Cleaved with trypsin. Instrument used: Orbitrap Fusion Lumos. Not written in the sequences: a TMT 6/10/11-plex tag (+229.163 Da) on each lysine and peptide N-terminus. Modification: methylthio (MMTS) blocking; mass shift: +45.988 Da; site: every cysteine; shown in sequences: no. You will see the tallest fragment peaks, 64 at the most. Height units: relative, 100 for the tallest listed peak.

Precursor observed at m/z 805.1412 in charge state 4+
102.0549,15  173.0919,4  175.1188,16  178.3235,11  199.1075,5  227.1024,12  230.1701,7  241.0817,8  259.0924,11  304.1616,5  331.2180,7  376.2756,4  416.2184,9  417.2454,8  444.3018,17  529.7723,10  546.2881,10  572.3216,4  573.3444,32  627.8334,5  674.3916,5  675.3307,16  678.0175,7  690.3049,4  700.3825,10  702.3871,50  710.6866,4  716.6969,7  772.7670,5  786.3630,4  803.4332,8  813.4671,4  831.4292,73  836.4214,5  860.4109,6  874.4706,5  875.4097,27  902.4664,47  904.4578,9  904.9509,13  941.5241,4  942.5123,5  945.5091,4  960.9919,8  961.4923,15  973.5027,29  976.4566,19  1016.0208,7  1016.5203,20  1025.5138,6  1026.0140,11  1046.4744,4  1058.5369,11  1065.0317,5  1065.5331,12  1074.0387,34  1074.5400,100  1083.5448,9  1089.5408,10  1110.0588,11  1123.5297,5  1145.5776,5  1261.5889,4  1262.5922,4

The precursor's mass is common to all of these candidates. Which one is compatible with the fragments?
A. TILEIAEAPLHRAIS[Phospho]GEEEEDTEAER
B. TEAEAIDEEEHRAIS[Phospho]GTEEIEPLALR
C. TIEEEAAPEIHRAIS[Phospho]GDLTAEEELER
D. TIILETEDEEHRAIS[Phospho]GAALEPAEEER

C, i.e. TIEEEAAPEIHRAIS[Phospho]GDLTAEEELER.

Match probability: 0.99
What each peak is: 175.12: y1, 304.16: y2, 417.25: y3, 546.29: y4, 675.33: y5, 875.41: y7, 976.46: y8, 1089.54: y9, 1261.59: y11, 331.22: b1, 444.30: b2, 573.34: b3, 702.39: b4, 831.43: b5, 902.47: b6, 973.50: b7, 786.36: y6-H2O, 904.46: y16-H3PO4 2+, 960.99: y17-H3PO4 2+, 1025.51: y18-H3PO4 2+, 1074.04: y19-H3PO4 2+, 1016.02: b17-H3PO4 2+, 674.39: a4, 803.43: a5, 874.47: a6, 945.51: a7, 173.09: internal TA, 199.11: internal PE-CO, 227.10: internal PE, 241.08: internal EE-H2O, 259.09: internal EE, 102.05: E immonium, 230.17: intact tag, 961.49: y17-H3PO4 2+ M+1, 1026.01: y18-H3PO4 2+ M+1, 1262.59: y11 M+1
Looks chimeric with: NDLQLQVQAEADGLADAEER/3 at m/z 805.40, with 572.32: b3, 690.30: y6, 700.38: b4, 813.47: b5, 860.41: y8, 941.52: b6, 1046.47: y10